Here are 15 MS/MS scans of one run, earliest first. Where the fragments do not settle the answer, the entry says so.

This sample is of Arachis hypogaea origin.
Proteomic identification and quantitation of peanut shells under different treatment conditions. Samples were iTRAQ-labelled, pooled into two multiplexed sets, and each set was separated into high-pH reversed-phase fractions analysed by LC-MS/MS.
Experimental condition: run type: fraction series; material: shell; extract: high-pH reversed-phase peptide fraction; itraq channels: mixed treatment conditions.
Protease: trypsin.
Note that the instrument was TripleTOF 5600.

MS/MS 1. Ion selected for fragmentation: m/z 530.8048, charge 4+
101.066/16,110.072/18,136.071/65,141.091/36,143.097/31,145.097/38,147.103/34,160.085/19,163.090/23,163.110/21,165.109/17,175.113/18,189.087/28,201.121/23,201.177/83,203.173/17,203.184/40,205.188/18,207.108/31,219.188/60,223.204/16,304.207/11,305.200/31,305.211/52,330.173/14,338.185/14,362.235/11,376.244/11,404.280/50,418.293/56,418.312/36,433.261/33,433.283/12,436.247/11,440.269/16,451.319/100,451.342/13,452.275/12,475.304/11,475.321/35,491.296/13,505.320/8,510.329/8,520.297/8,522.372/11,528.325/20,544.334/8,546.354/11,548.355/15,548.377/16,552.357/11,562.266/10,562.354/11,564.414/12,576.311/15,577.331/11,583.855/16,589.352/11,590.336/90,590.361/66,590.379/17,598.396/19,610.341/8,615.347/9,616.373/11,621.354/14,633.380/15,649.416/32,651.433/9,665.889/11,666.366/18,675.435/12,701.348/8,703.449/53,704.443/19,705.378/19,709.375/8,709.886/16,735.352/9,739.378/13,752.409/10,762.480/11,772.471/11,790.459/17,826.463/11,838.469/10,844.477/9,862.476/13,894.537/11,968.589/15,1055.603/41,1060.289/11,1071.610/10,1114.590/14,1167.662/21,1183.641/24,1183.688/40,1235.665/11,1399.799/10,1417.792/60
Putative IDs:
1. (+304.21)-LGN(+0.98)LSFQSYRPTK(+304.21) - 0.95
Calculated mass: 2119.1887 Da
Cleavages seen: 11 of 12
Precursor neutral mass: 2119.190 Da
Marked peaks: 451.319 = y1, 552.357 = y2, 649.416 = y3, 968.589 = y5, 1055.603 = y6, 1183.688 = y7, 1417.792 = y9, 418.293 = b1, 475.321 = b2, 590.336 = b3, 790.459 = b5, 562.354 = a3, 305.211 = cleaved tag

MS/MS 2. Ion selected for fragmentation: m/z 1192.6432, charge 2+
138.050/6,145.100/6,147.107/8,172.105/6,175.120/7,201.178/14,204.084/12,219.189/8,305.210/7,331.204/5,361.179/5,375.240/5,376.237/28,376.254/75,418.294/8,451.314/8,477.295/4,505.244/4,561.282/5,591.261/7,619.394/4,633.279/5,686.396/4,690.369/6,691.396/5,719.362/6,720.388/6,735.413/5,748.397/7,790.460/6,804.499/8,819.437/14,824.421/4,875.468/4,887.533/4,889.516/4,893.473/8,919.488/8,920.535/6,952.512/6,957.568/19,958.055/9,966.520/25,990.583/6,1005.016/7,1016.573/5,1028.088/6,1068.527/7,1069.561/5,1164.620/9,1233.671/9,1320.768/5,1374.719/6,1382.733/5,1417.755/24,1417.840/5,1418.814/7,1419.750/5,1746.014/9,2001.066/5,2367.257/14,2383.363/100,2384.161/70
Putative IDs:
1. (+304.21)-APSMGAFPSTNVTVGTSLADR as its M+1 isotope - 0.90
Calculated mass: 2382.2156 Da
Cleavages seen: 8 of 20
Precursor neutral mass: 2383.272 Da (M+1 peak)
Marked peaks: 175.120 = y1, 361.179 = y3, 719.362 = y7, 919.488 = y9, 1417.755 = y14, 376.254 = b1, 748.397 = b5, 819.437 = b6, 966.520 = b7, 591.261 = int. PSMGAF

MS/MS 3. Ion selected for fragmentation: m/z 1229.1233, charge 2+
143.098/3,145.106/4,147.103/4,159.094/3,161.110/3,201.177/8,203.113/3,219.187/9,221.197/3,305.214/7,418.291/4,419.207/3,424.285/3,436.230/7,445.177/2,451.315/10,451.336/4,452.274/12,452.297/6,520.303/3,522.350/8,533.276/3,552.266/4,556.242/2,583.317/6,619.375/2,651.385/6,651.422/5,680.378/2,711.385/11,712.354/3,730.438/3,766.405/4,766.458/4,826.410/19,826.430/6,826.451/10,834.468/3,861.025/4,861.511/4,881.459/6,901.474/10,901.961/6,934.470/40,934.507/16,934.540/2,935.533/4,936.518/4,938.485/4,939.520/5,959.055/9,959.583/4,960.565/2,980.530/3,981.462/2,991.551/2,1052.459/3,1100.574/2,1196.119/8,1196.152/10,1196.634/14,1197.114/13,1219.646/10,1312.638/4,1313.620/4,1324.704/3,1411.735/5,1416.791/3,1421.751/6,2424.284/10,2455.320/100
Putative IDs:
1. (+304.21)-FMQDPM(+15.99)EIYVDDEAK(+304.21) as its M+2 isotope - 0.95
Calculated mass: 2454.1908 Da
Cleavages seen: 10 of 14
Precursor neutral mass: 2456.232 Da (M+2 peak)
Marked peaks: 451.315 = y1, 522.350 = y2, 651.385 = y3, 881.459 = y5, 980.530 = y6, 452.274 = b1, 583.317 = b2, 711.385 = b3, 826.410 = b4, 1312.638 = b8, 424.285 = a1, 305.214 = cleaved tag

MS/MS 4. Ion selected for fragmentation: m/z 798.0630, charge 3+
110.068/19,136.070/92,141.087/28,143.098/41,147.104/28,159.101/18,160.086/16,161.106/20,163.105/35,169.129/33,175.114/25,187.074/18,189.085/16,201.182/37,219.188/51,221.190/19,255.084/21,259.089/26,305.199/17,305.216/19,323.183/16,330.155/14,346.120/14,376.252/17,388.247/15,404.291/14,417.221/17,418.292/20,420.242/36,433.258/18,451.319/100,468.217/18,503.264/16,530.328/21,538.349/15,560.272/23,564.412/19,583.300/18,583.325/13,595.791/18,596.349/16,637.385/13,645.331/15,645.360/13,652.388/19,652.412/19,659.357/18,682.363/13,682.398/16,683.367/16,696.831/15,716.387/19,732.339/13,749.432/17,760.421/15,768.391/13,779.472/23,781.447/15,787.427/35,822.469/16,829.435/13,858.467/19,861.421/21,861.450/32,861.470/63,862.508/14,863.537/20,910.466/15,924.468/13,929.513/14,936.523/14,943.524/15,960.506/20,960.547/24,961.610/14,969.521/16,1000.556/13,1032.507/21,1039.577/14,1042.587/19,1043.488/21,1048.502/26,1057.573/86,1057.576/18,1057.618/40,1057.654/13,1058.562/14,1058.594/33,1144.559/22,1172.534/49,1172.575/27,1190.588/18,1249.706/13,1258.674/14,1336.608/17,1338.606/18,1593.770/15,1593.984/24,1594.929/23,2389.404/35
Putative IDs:
1. (+304.21)-N(+0.98)YVDMDEYPVTTELQNR - 0.55
2. anything else - 0.45
Precursor neutral mass: 2391.167 Da
Marked peaks: 417.221 = y3, 659.357 = y5, 861.450 = y7, 960.506 = y8, 1057.573 = y9, 420.242 = b1, 583.300 = b2, 682.363 = b3, 305.216 = cleaved tag

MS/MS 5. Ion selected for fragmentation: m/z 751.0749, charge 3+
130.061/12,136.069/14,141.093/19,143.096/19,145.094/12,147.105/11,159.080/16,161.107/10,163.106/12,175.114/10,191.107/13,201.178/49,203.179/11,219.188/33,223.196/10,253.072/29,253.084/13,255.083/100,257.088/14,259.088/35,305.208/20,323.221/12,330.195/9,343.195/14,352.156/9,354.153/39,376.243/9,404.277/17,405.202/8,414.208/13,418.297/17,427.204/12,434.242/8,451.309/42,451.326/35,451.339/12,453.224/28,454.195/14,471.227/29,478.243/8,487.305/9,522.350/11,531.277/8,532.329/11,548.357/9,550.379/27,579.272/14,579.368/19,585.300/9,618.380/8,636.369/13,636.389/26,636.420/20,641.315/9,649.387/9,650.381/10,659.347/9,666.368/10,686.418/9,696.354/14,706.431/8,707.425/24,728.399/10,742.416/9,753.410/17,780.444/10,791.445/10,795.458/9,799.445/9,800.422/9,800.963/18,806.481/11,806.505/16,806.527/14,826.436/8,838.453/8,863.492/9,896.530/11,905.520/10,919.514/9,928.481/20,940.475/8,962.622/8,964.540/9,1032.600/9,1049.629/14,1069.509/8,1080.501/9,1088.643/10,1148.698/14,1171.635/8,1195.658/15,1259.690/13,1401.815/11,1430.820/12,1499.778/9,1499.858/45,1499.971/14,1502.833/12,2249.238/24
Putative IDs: no reliable match
Precursor neutral mass: 2250.203 Da

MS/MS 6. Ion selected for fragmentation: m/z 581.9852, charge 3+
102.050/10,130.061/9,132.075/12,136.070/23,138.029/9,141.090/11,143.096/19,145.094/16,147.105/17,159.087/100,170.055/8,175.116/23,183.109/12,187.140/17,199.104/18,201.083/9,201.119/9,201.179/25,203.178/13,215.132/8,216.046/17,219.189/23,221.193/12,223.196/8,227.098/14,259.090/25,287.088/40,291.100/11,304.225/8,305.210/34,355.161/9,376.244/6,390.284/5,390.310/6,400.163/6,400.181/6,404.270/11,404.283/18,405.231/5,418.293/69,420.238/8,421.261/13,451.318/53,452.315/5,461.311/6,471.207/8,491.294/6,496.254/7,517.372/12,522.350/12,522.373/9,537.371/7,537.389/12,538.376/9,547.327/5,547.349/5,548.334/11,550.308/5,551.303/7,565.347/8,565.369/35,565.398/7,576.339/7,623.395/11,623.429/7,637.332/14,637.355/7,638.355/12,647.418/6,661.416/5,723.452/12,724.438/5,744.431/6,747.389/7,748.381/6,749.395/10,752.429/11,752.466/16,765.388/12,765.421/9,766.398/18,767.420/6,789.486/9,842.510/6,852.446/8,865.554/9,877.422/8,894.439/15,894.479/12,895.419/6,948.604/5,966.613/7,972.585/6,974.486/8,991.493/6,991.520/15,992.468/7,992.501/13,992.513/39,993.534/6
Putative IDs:
1. (+304.21)-LFWPEQSEFVR as its M+2 isotope - 0.99
Calculated mass: 1740.9142 Da
Cleavages seen: 9 of 10
Precursor neutral mass: 1742.934 Da (M+2 peak)
Marked peaks: 175.116 = y1, 421.261 = y3, 550.308 = y4, 637.332 = y5, 765.388 = y6, 894.439 = y7, 991.493 = y8, 496.254 = y8++, 418.293 = b1, 565.369 = b2, 747.389 = y6-H2O, 748.381 = y6-NH3, 877.422 = y7-NH3, 547.349 = b2-H2O, 390.310 = a1, 537.371 = a2, 723.452 = a3, 538.376 = a2 13C, 766.398 = y6 13C, 992.501 = y8 13C

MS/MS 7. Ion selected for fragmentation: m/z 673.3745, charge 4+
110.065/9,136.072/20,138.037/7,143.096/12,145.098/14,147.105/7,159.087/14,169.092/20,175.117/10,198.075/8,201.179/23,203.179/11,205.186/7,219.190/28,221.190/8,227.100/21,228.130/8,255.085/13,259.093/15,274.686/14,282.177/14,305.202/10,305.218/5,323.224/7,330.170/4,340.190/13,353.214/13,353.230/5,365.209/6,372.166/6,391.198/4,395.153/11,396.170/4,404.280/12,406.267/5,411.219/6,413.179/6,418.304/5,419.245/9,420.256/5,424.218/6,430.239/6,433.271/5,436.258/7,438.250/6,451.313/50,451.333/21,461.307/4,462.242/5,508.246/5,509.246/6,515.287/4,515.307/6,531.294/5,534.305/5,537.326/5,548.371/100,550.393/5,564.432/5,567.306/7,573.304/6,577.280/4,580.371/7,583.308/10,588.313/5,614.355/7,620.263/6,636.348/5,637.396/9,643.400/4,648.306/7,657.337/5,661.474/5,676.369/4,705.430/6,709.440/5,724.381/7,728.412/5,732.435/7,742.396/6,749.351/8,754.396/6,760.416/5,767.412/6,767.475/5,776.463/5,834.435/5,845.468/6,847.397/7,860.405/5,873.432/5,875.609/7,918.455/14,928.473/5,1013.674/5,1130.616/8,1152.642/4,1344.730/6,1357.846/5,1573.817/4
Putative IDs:
1. VAGYADAAQAPELFTTAPALAIPK(+304.21) - 0.80
2. anything else - 0.20
Precursor neutral mass: 2689.469 Da
Marked peaks: 451.313 = y1, 548.371 = y2, 274.686 = y2++, 1013.674 = y7, 228.130 = b3, 391.198 = b4, 462.242 = b5, 648.306 = b7, 847.397 = b9

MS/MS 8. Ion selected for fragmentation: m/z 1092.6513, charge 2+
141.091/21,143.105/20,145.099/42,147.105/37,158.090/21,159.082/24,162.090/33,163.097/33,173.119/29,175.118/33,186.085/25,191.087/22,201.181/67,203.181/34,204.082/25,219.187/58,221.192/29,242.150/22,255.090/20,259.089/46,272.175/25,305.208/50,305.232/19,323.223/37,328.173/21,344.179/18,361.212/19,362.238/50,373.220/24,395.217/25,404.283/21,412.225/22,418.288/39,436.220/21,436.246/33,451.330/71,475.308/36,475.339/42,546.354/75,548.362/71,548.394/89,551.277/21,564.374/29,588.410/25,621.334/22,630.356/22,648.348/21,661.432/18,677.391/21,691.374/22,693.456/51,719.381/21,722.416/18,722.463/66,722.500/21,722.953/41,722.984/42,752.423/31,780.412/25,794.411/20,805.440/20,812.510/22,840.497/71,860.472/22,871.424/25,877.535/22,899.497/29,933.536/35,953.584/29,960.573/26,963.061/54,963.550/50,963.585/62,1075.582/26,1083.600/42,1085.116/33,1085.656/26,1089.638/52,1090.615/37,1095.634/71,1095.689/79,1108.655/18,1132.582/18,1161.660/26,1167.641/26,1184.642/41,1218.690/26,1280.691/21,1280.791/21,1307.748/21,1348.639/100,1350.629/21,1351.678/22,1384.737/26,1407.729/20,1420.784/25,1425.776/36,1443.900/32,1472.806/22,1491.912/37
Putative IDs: no reliable match
Precursor neutral mass: 2183.288 Da

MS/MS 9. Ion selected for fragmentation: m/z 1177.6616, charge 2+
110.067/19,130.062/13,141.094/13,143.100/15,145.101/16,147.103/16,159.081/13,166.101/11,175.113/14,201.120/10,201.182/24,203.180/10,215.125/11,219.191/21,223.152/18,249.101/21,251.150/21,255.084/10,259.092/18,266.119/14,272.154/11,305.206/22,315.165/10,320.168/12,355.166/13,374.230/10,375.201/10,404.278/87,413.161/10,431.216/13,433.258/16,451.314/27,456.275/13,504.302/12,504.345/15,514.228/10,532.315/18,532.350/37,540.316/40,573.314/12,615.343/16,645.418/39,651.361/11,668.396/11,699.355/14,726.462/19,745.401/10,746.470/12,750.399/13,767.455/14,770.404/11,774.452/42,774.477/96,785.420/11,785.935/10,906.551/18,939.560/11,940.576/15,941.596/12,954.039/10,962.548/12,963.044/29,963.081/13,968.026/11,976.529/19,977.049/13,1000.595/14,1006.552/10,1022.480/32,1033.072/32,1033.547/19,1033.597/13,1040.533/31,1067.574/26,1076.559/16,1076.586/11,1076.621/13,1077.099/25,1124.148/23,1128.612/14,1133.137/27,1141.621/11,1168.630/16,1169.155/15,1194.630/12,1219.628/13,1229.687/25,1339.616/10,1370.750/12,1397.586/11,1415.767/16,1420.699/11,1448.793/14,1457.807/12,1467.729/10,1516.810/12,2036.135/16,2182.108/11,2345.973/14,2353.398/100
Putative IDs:
1. (+304.21)-VQLEPEQTWTAVQHLSIA - 0.99
Calculated mass: 2353.2585 Da
Cleavages seen: 15 of 17
Precursor neutral mass: 2353.309 Da
Marked peaks: 540.316 = y5, 767.455 = y7, 404.278 = b1, 532.350 = b2, 645.418 = b3, 774.477 = b4, 1000.595 = b6, 1128.612 = b7, 1229.687 = b8, 1415.767 = b9, 1516.810 = b10, 976.529 = b14++, 1033.072 = b15++, 1076.559 = b16++, 1133.137 = b17++, 651.361 = y6-NH3, 968.026 = b14-NH3++, 1067.574 = b16-H2O++, 504.345 = a2, 1168.630 = precursor-H2O++, 1169.155 = precursor-NH3++, 355.166 = int. PEQ

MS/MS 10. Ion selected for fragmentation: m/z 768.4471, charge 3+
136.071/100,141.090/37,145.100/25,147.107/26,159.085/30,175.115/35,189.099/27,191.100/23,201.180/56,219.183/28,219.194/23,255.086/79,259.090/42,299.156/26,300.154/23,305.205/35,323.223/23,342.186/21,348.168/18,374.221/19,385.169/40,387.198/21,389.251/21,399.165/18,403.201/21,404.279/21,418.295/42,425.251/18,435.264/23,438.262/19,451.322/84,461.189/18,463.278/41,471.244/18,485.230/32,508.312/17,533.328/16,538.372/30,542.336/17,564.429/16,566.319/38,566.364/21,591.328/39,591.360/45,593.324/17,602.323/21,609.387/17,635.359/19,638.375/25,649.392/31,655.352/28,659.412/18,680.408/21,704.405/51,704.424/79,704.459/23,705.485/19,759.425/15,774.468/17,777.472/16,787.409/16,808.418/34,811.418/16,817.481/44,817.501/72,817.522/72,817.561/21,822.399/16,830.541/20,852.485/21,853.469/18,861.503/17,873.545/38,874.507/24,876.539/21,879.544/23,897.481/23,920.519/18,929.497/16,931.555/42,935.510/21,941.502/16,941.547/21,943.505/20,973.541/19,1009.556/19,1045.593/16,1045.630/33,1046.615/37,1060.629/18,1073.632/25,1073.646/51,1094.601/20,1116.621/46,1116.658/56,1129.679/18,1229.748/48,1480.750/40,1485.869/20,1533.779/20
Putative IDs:
1. (+304.21)-SAQLIGQAIANNPAFITLR as its M+1 isotope - 0.50
2. anything else - 0.50
Precursor neutral mass: 2302.319 Da (M+1 peak)
Marked peaks: 389.251 = y3, 649.392 = y5, 1045.593 = y9, 1116.621 = y10, 920.519 = y17++, 463.278 = b2, 704.424 = b4, 817.501 = b5, 1073.632 = b8, 1045.630 = a8

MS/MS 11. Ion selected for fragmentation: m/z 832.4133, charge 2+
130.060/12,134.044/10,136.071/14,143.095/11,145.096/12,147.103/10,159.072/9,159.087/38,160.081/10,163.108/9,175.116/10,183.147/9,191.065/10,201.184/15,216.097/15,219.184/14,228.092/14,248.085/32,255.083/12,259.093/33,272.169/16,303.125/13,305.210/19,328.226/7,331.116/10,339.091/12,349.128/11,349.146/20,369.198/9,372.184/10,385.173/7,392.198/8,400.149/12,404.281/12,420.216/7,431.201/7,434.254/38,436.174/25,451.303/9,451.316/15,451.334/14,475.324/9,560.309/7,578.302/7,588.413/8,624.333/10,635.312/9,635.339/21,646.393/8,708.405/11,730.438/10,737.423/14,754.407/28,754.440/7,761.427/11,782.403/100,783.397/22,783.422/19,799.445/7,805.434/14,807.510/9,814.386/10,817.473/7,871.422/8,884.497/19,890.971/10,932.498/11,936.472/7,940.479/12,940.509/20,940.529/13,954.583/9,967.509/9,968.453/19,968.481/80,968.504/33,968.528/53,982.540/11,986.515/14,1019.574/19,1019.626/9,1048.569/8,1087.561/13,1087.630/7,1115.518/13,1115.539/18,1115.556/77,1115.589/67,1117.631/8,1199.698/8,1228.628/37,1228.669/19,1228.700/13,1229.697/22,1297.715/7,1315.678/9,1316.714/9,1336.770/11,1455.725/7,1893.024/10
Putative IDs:
1. (+304.21)-EGSGFWFLSTGGD - 0.99
Calculated mass: 1662.7833 Da
Cleavages seen: 11 of 12
Precursor neutral mass: 1662.812 Da
Marked peaks: 134.044 = y1, 191.065 = y2, 248.085 = y3, 436.174 = y5, 434.254 = b1, 578.302 = b3, 635.339 = b4, 782.403 = b5, 968.481 = b6, 1115.539 = b7, 1228.628 = b8, 1315.678 = b9, 560.309 = b3-H2O, 1455.725 = b11-H2O, 754.407 = a5, 940.479 = a6, 216.097 = int. TGG, 305.210 = cleaved tag

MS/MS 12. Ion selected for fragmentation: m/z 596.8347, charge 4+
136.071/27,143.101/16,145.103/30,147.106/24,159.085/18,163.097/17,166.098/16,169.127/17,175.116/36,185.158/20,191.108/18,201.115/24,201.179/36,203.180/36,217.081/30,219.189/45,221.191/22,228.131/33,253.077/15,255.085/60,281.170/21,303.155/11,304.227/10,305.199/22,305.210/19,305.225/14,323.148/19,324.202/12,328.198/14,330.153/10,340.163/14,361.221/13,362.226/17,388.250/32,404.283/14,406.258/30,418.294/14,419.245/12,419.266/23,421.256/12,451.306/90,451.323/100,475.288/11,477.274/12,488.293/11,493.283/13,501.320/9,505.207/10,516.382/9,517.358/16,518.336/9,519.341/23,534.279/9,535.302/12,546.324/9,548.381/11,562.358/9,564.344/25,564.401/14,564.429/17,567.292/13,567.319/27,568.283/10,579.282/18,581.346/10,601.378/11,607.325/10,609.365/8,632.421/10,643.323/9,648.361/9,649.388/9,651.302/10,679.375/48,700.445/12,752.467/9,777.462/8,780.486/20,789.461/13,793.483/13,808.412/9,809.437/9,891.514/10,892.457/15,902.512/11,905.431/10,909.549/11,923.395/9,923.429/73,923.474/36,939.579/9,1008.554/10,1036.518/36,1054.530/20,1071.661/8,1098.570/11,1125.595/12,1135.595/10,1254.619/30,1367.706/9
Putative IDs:
1. (+304.21)-TSADEN(+0.98)LVQVLESEIK(+304.21) - 0.99
Calculated mass: 2383.2944 Da
Cleavages seen: 11 of 15
Precursor neutral mass: 2383.310 Da
Marked peaks: 451.323 = y1, 564.401 = y2, 780.486 = y4, 406.258 = b1, 493.283 = b2, 564.344 = b3, 679.375 = b4, 808.412 = b5, 923.429 = b6, 1036.518 = b7, 1135.595 = b8, 891.514 = y5-H2O, 475.288 = b2-H2O, 546.324 = b3-H2O, 905.431 = b6-H2O

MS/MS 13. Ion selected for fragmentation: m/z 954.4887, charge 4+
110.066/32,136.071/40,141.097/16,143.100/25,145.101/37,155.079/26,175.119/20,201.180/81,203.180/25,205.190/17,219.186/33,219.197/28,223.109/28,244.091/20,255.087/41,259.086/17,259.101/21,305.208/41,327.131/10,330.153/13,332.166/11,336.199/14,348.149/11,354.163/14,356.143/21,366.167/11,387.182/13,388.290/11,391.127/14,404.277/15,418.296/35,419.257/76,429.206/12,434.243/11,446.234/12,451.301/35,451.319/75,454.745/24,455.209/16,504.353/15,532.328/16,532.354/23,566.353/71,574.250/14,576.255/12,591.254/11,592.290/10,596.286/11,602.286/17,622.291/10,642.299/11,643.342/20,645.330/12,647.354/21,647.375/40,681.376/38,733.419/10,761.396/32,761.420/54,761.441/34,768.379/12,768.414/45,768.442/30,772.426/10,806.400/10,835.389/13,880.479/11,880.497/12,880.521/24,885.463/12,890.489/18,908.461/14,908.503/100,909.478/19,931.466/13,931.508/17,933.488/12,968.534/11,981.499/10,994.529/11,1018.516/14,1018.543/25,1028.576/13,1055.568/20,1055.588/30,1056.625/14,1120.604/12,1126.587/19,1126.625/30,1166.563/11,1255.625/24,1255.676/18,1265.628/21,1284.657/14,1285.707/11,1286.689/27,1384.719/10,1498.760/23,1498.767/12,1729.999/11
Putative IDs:
1. (+304.21)-NIDNFFAENEMLAFSM(+15.99)HVVPGISYSN(+0.98)DK(+304.21) - 0.40
2. (+304.21)-NIDNFFAENEM(+15.99)LAFSMHVVPGISYSN(+0.98)DK(+304.21) - 0.40
3. (+304.21)-NIDNFFAENEMLAFSMH(+15.99)VVPGISYSN(+0.98)DK(+304.21) - 0.15
Precursor neutral mass: 3813.926 Da
Marked peaks for the leading candidate: 451.319 = y1, 566.353 = y2, 681.376 = y3, 768.414 = y4, 931.466 = y5, 1018.516 = y6, 643.342 = y9++, 1384.719 = y10, 419.257 = b1, 647.375 = b3, 761.420 = b4, 908.461 = b5, 1055.568 = b6, 1126.587 = b7, 1255.625 = b8, 1166.563 = b17++, 1265.628 = b19++, 890.489 = b5-H2O, 504.353 = a2, 733.419 = a4

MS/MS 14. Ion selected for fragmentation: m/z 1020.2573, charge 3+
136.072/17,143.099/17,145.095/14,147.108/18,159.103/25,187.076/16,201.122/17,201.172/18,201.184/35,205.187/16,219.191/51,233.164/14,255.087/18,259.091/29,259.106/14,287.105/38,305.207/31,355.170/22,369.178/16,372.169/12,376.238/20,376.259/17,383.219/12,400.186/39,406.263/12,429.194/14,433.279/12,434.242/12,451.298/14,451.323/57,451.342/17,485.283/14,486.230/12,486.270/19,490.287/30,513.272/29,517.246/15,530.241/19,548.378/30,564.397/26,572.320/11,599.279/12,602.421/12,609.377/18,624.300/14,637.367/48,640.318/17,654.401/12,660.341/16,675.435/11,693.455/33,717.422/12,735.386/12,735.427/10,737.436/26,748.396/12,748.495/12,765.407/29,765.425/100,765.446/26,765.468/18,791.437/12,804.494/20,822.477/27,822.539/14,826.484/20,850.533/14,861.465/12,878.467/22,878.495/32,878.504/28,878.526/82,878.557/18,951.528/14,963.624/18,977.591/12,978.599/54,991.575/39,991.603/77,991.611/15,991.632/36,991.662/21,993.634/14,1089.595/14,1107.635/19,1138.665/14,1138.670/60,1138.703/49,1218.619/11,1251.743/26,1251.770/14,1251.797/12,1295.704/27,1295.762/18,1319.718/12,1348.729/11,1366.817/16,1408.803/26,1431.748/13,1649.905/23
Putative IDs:
1. (+304.21)-ANFQLLFIN(+0.98)GNIISTEGVEELK(+304.21) - 0.40
2. (+304.21)-ANFQLLFINGNIISTEGVEELK(+304.21) as its M+1 isotope - 0.40
3. (+304.21)-ANFQLLFINGN(+0.98)IISTEGVEELK(+304.21) - 0.05
Precursor neutral mass: 3057.750 Da
Marked peaks for the leading candidate: 451.323 = y1, 564.397 = y2, 693.455 = y3, 822.477 = y4, 978.599 = y6, 1107.635 = y7, 1295.704 = y9, 1408.803 = y10, 376.259 = b1, 490.287 = b2, 637.367 = b3, 765.425 = b4, 878.504 = b5, 991.575 = b6, 1138.665 = b7, 1251.743 = b8, 675.435 = y3-H2O, 804.494 = y4-H2O, 1089.595 = y7-H2O, 748.396 = b4-NH3, 861.465 = b5-NH3, 609.377 = a3, 400.186 = int. IN(+0.98)GN

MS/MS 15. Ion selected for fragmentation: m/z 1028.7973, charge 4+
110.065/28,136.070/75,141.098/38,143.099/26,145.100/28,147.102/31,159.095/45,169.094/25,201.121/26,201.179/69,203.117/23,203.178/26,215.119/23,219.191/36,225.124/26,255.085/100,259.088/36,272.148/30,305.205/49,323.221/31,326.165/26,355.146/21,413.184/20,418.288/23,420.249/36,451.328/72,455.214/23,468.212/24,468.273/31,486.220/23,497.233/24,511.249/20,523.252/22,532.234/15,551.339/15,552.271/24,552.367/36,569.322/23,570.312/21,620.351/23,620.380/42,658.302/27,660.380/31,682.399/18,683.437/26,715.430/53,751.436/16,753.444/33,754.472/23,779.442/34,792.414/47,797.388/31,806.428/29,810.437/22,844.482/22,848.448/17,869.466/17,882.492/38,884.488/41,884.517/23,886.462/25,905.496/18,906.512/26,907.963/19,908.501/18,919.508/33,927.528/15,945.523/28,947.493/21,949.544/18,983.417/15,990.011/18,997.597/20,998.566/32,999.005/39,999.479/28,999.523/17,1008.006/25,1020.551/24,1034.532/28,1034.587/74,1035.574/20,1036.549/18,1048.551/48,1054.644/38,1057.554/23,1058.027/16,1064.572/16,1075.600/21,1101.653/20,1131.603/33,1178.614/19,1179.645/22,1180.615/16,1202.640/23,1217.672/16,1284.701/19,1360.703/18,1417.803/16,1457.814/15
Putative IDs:
1. (+304.21)-YTIAMLGYAEEHETTVLELTYNYGVTEYTK(+304.21) as its M+1 isotope - 0.80
2. (+304.21)-YTIAMLGYAEEHETTVLELTYN(+0.98)YGVTEYTK(+304.21) - 0.10
Precursor neutral mass: 4111.160 Da (M+1 peak)
Marked peaks for the leading candidate: 552.367 = y2, 715.430 = y3, 844.482 = y4, 945.523 = y5, 999.523 = y14++, 468.273 = b1, 569.322 = b2, 682.399 = b3, 753.444 = b4, 884.488 = b5, 1217.672 = b8, 1008.006 = b15++, 1360.703 = y9-H2O, 869.466 = y12-H2O++